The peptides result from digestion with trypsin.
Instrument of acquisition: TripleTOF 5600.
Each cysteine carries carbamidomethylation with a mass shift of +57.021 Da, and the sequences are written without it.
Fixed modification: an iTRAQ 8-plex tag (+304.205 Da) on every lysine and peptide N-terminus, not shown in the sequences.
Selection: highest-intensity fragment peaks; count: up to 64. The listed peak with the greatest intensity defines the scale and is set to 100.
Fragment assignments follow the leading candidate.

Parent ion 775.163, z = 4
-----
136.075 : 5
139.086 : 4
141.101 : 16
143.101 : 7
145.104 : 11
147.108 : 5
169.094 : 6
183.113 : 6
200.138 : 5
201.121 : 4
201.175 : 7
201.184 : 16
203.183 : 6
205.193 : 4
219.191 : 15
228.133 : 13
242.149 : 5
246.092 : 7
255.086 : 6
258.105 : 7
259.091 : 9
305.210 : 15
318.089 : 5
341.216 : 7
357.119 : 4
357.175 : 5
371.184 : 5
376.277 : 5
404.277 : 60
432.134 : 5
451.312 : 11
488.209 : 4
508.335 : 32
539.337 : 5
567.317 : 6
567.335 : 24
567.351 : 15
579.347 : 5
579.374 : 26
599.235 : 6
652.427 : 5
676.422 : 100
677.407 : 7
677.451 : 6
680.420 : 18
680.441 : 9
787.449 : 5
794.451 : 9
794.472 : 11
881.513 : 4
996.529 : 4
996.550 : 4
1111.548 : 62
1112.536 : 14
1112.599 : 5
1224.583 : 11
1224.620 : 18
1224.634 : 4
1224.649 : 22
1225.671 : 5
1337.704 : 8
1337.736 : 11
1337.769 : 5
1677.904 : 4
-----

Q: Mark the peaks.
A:
- 451.31: y1 +K
- 508.34: y2 +G
- 579.37: y3 +A
- 676.42: y4 +P
- 404.28: b1 +V
- 567.35: b2 +Y
- 680.42: b3 +L
- 794.47: b4 +N
- 881.51: b5 +S
- 996.53: b6 +D
- 1111.55: b7 +D
- 1224.65: b8 +L
- 1337.74: b9 +L
- 1677.90: b12 +LNL
- 787.45: y5-H2O
- 376.28: a1
- 539.34: a2
- 652.43: a3
- 141.10: PA-CO internal
- 169.09: PA internal
- 200.14: LN-CO internal
- 228.13: LN internal
- 242.15: LQ internal
- 258.11: QE internal
- 318.09: SDD internal
- 341.22: LLN internal
- 357.18: NLE internal
- 432.13: NSDD internal
- 136.08: immonium Y
- 305.21: cleaved tag

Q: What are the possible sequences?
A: VYLNSDDLLLNLQEMNLEPAGK
Assignment confidence: 99%